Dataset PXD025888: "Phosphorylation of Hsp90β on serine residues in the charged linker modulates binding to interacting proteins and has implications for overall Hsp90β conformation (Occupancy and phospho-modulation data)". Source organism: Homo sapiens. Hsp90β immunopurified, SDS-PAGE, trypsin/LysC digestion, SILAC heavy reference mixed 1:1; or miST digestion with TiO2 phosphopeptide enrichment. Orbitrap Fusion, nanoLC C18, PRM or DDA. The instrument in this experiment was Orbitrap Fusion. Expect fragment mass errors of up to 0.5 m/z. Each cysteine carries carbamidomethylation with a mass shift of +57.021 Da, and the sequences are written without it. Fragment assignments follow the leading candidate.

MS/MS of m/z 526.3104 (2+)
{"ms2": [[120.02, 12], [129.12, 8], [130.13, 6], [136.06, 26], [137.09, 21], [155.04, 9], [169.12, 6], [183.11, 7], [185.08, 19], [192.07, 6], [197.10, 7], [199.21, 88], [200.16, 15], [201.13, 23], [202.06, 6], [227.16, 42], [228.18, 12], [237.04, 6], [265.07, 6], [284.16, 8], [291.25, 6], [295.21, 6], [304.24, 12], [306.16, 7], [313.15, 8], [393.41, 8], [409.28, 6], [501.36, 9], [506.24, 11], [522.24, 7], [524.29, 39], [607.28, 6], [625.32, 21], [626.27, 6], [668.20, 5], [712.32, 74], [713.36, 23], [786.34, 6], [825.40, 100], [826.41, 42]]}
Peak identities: {"y1+ +R[Label:13C(6)15N(4)]": 185.08, "y2+ +Q": 313.15, "y4+ +PN": 524.29, "y6+ +ST": 712.32, "y7+ +I": 825.40, "b2+ +LI": 227.16, "y2-H2O+": 295.21, "y4-H2O+": 506.24, "y5-H2O++": 304.24, "a2+": 199.21, "y5+ or b6+": 625.32, "y6+ iso1": 713.36, "y7+ iso1": 826.41}
Peptide: LIISTPNQR[Label:13C(6)15N(4)] (0.99)
Mods: a heavy SILAC label on R9 | Precursor mass error: +0.1 ppm | Explained intensity: 66% | Bonds covered: 5 of 8 | From protein: Histone-lysine N-methyltransferase NSD3 (NSD3, Q9BZ95) | Protein's organism: Homo sapiens | Measured neutral mass: 1050.606 Da